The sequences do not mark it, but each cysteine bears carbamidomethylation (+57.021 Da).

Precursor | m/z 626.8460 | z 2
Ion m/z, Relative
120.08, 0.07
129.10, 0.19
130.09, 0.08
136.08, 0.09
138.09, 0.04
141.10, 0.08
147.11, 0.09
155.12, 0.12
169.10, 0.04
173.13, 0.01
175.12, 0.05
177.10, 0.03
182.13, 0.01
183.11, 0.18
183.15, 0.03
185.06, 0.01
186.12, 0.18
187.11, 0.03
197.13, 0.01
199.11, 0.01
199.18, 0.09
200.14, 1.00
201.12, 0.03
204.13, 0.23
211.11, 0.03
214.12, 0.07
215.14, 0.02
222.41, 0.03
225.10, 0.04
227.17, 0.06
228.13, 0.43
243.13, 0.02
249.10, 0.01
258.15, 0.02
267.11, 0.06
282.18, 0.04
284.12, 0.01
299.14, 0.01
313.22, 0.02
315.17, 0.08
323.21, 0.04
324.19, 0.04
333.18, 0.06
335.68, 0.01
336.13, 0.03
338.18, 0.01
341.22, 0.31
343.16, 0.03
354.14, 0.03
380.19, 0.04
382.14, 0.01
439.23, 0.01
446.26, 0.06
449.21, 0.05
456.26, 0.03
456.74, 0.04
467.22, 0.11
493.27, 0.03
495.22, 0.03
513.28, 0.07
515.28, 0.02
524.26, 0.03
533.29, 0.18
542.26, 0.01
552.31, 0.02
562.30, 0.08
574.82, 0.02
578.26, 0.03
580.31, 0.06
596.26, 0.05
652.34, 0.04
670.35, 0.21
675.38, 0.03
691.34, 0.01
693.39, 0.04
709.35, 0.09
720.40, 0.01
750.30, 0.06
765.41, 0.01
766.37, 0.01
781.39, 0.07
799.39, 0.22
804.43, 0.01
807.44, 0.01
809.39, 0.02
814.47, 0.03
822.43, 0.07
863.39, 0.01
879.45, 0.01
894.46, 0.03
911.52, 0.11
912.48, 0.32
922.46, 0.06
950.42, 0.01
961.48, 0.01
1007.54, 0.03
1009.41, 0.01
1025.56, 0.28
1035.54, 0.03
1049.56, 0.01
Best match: NLLLEHSLEGK (very strong, 99%)
Modifications: none | Molecular formula: C55H93N15O18 | Theoretical neutral mass: 1251.6823 Da | Mass error: -3.9 ppm | Explained intensity: 73% | Backbone bonds with an ion: 9 of 10 | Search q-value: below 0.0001 | Precursor neutral mass: 1251.677 Da | Order not fixed by the main ion series: N1-L2
Marked peaks:
- y1-H2O, 129.10
- y1-NH3, 130.09
- y1, 147.11
- int SL-CO, 173.13
- int SL-H2O, 183.11
- y2-H2O, 186.12
- y2-NH3, 187.11
- int LL-CO, 199.18
- a2, 200.14
- int SL, 201.12
- y2, 204.13
- b2-NH3, 211.11
- int LE-CO, 215.14
- int HS, 225.10
- int LL, 227.17
- b2, 228.13
- int LE, 243.13
- int EH-H2O, 249.10
- y5-H2O 2+, 258.15
- int EH, 267.11
- a3, 313.22
- y3-H2O, 315.17
- b3-H2O, 323.21
- b3-NH3, 324.19
- y3, 333.18
- y6 2+, 335.68
- int EHS-H2O, 336.13
- int HSL, 338.18
- b3, 341.22
- int EHS, 354.14
- int LEH, 380.19
- y4, 446.26
- int LEHS, 467.22
- int LLEH, 493.27
- y9 2+, 513.28
- y5-H2O, 515.28
- y5, 533.29
- y6-H2O, 652.34
- y6, 670.35
- b6, 720.40
- y7-H2O, 781.39
- y7, 799.39
- b7, 807.44
- y8-H2O, 894.46
- y8, 912.48
- y9-H2O, 1007.54
- y9, 1025.56
- b9, 1049.56

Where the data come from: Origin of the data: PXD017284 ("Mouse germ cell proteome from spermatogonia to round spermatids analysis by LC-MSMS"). Organism: Mus musculus. Sample conditions: material: male germ cells; time: round spermatids; fraction: fraction 1. The protein sample was treated with trypsin for digestion. Setup: Q Exactive HF, HCD.